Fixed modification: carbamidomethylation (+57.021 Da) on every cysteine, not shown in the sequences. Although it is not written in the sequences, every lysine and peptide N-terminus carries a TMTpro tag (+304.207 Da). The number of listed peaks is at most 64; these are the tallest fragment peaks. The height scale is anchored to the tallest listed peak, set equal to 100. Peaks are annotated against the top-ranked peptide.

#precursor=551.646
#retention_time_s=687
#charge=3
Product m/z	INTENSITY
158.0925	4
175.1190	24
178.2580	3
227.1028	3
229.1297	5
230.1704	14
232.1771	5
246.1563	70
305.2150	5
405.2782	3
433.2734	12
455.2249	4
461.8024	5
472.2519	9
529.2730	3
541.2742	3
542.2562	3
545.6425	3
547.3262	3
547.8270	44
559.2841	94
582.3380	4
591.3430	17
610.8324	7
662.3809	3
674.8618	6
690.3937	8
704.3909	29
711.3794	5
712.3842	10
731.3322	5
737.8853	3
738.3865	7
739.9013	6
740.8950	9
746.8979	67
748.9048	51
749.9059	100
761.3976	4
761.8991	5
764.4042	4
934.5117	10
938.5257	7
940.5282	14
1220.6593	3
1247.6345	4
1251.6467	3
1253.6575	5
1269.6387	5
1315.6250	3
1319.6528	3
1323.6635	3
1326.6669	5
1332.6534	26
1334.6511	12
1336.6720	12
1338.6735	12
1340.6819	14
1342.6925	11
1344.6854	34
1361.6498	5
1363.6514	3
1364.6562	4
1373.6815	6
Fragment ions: 559.2841 y5; 246.1563 y2; 547.8270 b5++; 704.3909 b8++; 175.1190 y1; 591.3430 b6++; 433.2734 b1; 472.2519 y4; 610.8324 y9++; 461.8024 b3++; 305.2150 cleaved tag; 731.3322 y7; 229.1297 y2-NH3; 158.0925 y1-NH3; 582.3380 b6-H2O++; 455.2249 y4-NH3; 227.1028 int(PE); 545.6425 p-H2O+++; 1220.6593 y9; 662.3809 int(GKGD); 405.2782 a1; 541.2742 y5-H2O; 542.2562 y5-NH3
Possible peptides:
  QGKGDSPEAR	firm
PTMs: only the fixed ones; Formula: C57[13C]14H119N17[15N]4O23; Explained intensity: 41%; Bond coverage: 6 of 9; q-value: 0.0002; Residues whose order the peaks leave open: G2-K3, G4-D5, P7-E8

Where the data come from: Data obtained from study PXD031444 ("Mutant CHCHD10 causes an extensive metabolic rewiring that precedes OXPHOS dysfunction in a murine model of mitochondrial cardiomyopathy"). This one is from Mus musculus. Protein cleavage by trypsin. Acquisition: HCD on Orbitrap Fusion Lumos.